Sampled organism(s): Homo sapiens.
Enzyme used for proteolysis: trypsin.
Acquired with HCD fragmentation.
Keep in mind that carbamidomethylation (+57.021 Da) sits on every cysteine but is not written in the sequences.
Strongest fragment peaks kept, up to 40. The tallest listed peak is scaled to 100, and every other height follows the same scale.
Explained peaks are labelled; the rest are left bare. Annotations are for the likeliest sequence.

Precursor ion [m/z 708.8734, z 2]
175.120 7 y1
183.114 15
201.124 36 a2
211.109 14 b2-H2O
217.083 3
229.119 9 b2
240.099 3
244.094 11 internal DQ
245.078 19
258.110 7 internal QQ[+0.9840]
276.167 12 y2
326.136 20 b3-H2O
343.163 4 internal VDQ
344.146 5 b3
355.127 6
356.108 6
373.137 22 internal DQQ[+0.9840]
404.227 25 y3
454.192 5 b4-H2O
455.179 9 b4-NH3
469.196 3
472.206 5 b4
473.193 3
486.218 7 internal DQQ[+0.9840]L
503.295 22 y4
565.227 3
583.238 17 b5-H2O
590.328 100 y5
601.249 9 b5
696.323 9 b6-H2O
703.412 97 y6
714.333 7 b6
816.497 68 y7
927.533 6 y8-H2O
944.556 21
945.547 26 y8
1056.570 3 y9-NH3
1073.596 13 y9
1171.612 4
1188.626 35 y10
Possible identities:
- EVDQQ[+0.9840]LLSVQTR [very likely, 85%]
- EVDQ[+0.9840]QLLSVQTR [long shot, 10%]
These differ only in where the modification sits.
Theoretical neutral mass: 1415.7256 Da; Precursor mass error: +4.7 ppm; Share of listed intensity explained: 87%; Species: Homo sapiens; Order not fixed by the main ion series: E1-V2